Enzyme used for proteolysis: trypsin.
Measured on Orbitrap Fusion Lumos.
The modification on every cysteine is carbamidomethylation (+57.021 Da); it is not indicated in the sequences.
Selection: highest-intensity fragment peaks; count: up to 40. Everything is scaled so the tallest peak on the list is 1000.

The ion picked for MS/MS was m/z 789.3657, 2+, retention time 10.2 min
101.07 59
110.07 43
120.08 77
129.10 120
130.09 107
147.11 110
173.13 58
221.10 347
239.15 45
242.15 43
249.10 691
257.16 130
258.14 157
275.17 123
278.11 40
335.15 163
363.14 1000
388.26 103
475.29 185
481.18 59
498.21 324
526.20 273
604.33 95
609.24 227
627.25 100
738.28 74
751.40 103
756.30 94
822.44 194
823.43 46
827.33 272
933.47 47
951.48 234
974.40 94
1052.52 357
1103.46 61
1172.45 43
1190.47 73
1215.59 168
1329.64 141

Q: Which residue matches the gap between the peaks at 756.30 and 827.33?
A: The gap equals 71.03 and corresponds to alanine (A), which has a residue mass of 71.04.

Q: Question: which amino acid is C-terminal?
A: K = lysine.

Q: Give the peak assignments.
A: 147.11 y1 +K, 275.17 y2 +Q, 388.26 y3 +L, 475.29 y4 +S, 604.33 y5 +E, 751.40 y6 +F, 822.44 y7 +A, 951.48 y8 +E, 1052.52 y9 +T, 1215.59 y10 +Y, 1329.64 y11 +N, 249.10 b2 +(pyro)-QH, 363.14 b3 +N, 526.20 b4 +Y, 627.25 b5 +T, 756.30 b6 +E, 827.33 b7 +A, 974.40 b8 +F, 1190.47 b10 +ES, 129.10 y1-H2O, 130.09 y1-NH3, 257.16 y2-H2O, 258.14 y2-NH3, 933.47 y8-H2O, 609.24 b5-H2O, 738.28 b6-H2O, 221.10 a2, 335.15 a3, 498.21 a4, 242.15 int LQ, 278.11 int NY, 101.07 imm(Q), 110.07 imm(H), 120.08 imm(F)

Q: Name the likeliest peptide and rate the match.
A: (pyro)-QHNYTEAFESLQK
Posterior probability: 99%
Close rivals: none in contention

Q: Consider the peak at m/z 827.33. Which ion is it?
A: Ion b7 is the peak at m/z 827.33: the first 7 residues (QHNYTEA), charge 1+.